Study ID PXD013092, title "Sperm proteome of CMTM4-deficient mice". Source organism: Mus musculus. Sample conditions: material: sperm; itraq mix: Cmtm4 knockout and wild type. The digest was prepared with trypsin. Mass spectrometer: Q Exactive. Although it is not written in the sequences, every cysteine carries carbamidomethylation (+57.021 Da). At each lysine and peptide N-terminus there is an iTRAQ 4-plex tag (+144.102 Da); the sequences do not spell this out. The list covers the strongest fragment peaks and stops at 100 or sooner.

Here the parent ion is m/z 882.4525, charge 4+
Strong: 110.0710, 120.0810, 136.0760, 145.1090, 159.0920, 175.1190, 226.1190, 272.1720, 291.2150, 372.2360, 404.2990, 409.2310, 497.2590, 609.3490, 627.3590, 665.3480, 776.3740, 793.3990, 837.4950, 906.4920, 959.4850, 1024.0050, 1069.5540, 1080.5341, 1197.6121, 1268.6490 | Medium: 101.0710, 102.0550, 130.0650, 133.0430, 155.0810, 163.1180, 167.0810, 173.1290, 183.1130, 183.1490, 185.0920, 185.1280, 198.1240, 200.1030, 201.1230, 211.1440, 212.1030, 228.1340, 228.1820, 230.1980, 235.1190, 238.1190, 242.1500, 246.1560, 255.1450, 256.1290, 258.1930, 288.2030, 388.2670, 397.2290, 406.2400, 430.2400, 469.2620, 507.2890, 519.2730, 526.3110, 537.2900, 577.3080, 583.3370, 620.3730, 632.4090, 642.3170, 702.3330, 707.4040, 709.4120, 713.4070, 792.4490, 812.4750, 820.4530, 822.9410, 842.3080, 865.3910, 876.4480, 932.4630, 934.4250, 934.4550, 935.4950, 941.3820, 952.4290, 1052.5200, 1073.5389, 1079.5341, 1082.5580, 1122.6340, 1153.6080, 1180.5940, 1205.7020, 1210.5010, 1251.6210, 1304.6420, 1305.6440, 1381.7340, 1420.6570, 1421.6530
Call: LNPGTPLPSALHACASGEEVLAQYLQQQHPR
Probability: 0.99
PTMs: only the fixed ones
Elemental formula: C151[13C]3H244N45[15N]O47S
Precursor mass error: -2.8 ppm
Intensity explained: 59%
Bonds covered: 21 of 30
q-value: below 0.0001
Species: Mus musculus
Order not fixed by the main ion series: P3-G4, P6-L7, P8-L11, H12-A13, C14-A15, S16-E18
Matched peaks:
- 101.07: Q immonium
- 102.06: E immonium
- 110.07: H immonium
- 133.04: C(cam) immonium
- 136.08: Y immonium
- 145.11: intact tag
- 155.08: internal PG
- 167.08: internal PS-H2O
- 175.12: y1
- 183.15: internal PL-CO
- 185.09: internal PS
- 185.13: internal AL
- 200.10: internal AQ
- 211.14: internal PL
- 212.10: internal NP
- 230.20: a1
- 235.12: internal HP
- 238.12: internal PGT-H2O
- 242.15: internal LQ
- 255.15: y2-NH3
- 256.13: internal PGT
- 258.19: b1
- 272.17: y2
- 372.24: b2
- 409.23: y3
- 526.31: b4
- 537.29: y4
- 577.31: internal PSALHA
- 609.35: b5-H2O
- 627.36: b5
- 665.35: y5
- 707.40: b13^2+
- 776.37: y6-NH3
- 793.40: y6
- 822.94: b15^2+
- 837.50: b7
- 906.49: y7
- 959.49: b18^2+
- 1024.01: b19^2+
- 1052.52: y29^3+
- 1069.55: y8
- 1073.54: b20^2+
- 1180.59: y9-NH3
- 1197.61: y9
- 1205.70: b11
- 1251.62: y10-NH3
- 1268.65: y10
- 1381.73: y11